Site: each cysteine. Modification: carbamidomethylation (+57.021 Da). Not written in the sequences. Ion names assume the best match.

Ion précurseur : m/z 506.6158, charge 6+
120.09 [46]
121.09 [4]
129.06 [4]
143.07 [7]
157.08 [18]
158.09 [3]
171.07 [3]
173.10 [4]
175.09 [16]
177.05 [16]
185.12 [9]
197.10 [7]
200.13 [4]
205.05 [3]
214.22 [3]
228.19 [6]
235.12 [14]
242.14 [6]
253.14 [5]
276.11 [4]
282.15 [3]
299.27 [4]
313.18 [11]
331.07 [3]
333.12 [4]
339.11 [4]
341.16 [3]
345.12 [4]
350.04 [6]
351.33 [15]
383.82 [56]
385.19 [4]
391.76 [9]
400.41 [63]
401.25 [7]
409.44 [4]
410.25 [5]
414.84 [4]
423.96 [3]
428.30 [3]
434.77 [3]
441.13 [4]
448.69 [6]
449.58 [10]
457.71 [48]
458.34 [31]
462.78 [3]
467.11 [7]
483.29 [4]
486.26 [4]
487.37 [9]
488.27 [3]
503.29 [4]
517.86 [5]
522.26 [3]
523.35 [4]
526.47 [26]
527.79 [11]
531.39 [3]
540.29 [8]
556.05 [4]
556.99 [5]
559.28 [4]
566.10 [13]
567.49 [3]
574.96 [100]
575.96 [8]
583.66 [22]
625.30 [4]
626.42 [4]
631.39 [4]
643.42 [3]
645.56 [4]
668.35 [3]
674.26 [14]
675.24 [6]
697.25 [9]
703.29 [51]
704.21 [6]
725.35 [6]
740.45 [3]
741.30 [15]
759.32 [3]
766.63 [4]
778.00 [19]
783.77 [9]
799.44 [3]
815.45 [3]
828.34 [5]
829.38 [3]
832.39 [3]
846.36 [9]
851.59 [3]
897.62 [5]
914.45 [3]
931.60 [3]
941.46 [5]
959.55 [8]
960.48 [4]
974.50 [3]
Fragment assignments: 175.09 [y1 +R], 487.37 [y4 +PSK], 643.42 [y5 +R], 799.44 [y7 +GV], 400.41 [y7²⁺], 914.45 [y8 +N[+0.9840]], 457.71 [y8²⁺], 526.47 [y9²⁺ +H], 574.96 [y10²⁺ +P], 674.26 [y18³⁺], 703.29 [y19³⁺ +S], 783.77 [y21³⁺ +QI], 185.12 [b2 +AL], 313.18 [b3 +Q], 483.29 [b5 +AV], 540.29 [b6 +G], 815.45 [b8 +FQ], 157.08 [a2 or y1-H2O], 120.09 [imm(F)], 488.27 [y4 M+1]
Assignment: ALQAVGFQISSIRDVTSIPHN[+0.9840]GVRPSKR
Match probability: 95%
Other candidates: none found
Modified residues: deamidation on N21
Elemental formula: C132H220N42O40
Theoretical neutral mass: 3033.6472 Da
Precursor error: +1.3 ppm
Neutral mass: 3033.651 Da
Order not fixed by the main ion series: A1-L2, A4-V5, S11-I18, G22-V23, P25-K27

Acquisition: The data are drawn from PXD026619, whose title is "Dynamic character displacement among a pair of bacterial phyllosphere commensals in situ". Species listed for the study: Rhizobium sp. Leaf68 and Sphingomonas sp. Leaf257. Digest: trypsin. Note that the data were acquired on Orbitrap Fusion with HCD fragmentation. Expect fragment mass errors of up to 0.5 m/z.